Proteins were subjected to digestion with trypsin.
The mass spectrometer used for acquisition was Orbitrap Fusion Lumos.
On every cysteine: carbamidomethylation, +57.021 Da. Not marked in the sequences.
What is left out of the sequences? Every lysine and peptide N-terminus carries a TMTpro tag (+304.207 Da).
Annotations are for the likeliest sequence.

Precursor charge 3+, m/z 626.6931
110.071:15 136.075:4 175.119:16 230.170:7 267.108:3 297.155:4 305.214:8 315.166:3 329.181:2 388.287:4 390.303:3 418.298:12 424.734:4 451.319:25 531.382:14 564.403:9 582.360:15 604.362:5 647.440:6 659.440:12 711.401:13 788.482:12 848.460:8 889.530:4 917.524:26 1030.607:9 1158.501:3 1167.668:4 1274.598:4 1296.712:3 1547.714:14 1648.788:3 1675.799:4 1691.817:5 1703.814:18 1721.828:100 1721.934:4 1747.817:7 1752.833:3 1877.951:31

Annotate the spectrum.
immonium H: 110.071
cleaved tag: 305.214
a1+: 390.303
b1+: 418.298
y4++: 424.734
y1+: 451.319
b2+: 531.382
y2+: 582.360
b3+: 659.440
y3+: 711.401
b4+: 788.482
y4+: 848.460
a5+: 889.530
b5+: 917.524
b6+: 1030.607
b7+: 1167.668
b8+: 1296.712

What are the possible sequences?
LLQEEIHEMK (confidence 99%)

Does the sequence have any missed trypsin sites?
None were missed.

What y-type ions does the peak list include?
y1, y2, y3 and y4.

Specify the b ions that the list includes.
b1, b2, b3, b4, b5, b6, b7 and b8.